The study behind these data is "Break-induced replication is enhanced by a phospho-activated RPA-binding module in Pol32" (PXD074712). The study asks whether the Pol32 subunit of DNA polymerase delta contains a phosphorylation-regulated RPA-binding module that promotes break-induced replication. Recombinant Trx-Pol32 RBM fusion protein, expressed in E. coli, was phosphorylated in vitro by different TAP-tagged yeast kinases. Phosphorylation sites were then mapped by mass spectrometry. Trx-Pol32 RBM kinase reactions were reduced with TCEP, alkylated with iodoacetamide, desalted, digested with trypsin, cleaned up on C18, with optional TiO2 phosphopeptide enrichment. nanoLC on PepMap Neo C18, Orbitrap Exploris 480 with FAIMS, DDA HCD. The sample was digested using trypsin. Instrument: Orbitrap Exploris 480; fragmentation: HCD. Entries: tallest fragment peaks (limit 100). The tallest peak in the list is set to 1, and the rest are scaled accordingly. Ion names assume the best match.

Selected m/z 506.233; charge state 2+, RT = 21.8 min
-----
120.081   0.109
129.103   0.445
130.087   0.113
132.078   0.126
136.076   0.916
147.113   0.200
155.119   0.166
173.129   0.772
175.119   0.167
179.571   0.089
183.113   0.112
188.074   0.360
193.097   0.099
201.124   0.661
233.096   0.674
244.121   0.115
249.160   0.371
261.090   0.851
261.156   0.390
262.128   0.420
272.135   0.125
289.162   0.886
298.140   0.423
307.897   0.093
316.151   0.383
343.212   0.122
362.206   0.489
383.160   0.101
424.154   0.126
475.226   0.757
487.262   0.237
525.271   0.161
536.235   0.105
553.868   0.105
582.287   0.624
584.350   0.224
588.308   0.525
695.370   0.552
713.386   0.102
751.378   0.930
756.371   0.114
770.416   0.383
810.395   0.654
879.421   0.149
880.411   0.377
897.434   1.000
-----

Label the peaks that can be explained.
751.378 y6, 136.076 imm. Y, 289.162 y2, 261.090 b2, 475.226 y4, 233.096 a2, 588.308 y5, 880.411 y7, 175.119 y1, 424.154 b3, 272.135 y2-NH3

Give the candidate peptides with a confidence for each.
MEYIADNR - confident, 99%

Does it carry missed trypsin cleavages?
No missed sites.

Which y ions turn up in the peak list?
y1, y2, y4, y5, y6 and y7.